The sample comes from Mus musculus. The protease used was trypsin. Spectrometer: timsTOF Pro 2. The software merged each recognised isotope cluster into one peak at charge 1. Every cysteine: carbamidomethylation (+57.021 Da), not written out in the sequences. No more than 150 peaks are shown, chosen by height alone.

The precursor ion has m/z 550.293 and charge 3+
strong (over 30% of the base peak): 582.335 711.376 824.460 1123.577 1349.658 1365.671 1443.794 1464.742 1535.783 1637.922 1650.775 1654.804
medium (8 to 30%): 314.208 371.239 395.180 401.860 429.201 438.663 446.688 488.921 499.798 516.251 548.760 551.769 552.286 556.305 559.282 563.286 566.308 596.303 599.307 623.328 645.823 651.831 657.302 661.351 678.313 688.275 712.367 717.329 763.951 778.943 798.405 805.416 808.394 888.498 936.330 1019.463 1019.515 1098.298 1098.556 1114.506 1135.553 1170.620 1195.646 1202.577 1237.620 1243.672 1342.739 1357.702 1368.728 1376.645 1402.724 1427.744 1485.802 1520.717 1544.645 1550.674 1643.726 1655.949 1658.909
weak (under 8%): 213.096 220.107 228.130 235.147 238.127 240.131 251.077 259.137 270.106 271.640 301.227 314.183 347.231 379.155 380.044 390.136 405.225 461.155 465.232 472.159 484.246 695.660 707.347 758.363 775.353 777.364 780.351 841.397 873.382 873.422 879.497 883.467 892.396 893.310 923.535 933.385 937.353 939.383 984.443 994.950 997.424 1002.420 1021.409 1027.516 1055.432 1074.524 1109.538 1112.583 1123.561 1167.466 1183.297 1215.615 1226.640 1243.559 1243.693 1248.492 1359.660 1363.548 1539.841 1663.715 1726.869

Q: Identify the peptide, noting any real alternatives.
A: {"LAVQNPDLHNAELSK": 0.99}

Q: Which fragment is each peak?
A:
* 347.231 = y3
* 661.351 = y6
* 798.405 = y7
* 1123.577 = y10
* 1237.620 = y11
* 1365.671 = y12
* 1464.742 = y13
* 488.921 = y13(3+)
* 1535.783 = y14
* 651.831 = b12(2+)